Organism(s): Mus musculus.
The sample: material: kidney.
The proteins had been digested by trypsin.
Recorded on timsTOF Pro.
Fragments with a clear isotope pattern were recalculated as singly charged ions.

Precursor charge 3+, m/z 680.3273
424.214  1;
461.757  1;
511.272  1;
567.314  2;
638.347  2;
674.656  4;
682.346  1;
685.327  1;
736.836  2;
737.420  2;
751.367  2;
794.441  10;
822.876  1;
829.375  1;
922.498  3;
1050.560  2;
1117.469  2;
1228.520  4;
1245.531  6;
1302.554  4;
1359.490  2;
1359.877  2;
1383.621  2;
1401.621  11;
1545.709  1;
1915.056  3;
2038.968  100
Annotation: 567.314 y5 | 638.347 y6 | 737.420 y7 | 794.441 y8 | 922.498 y9 | 461.757 y9(2+) | 1050.560 y10 | 751.367 y14(2+) | 685.327 b5 | 829.375 b7 | 1117.469 b9 | 1245.531 b10 | 1302.554 b11 | 1401.621 b12 | 736.836 b13(2+) | 822.876 b15(2+) | 1228.520 b10-17 | 1383.621 b12-18 | 674.656 p-17(3+) | 2038.968 p
Proposed peptide: GHEK[hydroxyisobutyryl]FGSC[Carbamidomethyl]QQGVAATFTK (prob. 0.85)
Modified residues: hydroxyisobutyrylation on K4 and carbamidomethylation on C8 | Elemental formula: C88H135N25O29S | Theoretical neutral mass: 2037.9578 Da | Mass error: +1.1 ppm | Bond coverage: 10 of 17 | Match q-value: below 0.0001 | Protein match: Integrin alpha-6 (Itga6, Q61739) | Protein positions: 181-198 | Observed mass: 2037.960 Da | Order not shown by the fragments: G1-K4, G6-S7, A14-T15, F16-K18